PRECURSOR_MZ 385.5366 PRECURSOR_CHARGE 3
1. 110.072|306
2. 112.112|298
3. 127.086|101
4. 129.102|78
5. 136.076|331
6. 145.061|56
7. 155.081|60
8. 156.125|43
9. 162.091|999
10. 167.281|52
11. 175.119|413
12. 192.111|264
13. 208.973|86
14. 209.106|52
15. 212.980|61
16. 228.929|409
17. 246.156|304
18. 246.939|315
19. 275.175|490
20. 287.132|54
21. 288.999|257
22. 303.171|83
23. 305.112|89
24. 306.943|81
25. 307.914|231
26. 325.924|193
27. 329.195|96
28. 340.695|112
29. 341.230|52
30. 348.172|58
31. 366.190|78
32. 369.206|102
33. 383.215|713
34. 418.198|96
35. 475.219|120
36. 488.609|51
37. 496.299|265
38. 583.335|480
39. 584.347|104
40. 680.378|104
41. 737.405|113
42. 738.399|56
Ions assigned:
175.119 → y1 +R
246.156 → y2 +A
383.215 → y3 +H
192.111 → y3^2+
496.299 → y4 +I
583.335 → y5 +S
680.378 → y6 +P
340.695 → y6^2+
737.405 → y7 +G
369.206 → y7^2+
303.171 → b2 +(+26)-IY
418.198 → b3 +D
475.219 → b4 +G
366.190 → y3-17
112.112 → a1
275.175 → a2
127.086 → int GP-28
155.081 → int GP
110.072 → imm H
136.076 → imm Y
Candidate peptides: {"(+26)-IYDGPSIHAR": "90%"}
Modifications: an acetaldehyde adduct on the N-terminus; Explained intensity: 58%; Bonds covered: 8 of 9; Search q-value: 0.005; Protein: Cubilin (CUBN, O60494); Protein positions: 1912-1921; Neutral mass: 1153.588 Da; Order not shown by the fragments: I1-Y2

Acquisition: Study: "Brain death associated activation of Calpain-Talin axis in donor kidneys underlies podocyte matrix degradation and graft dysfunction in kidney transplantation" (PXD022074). Source species: Homo sapiens. Digested with trypsin. These spectra were measured on Q Exactive HF.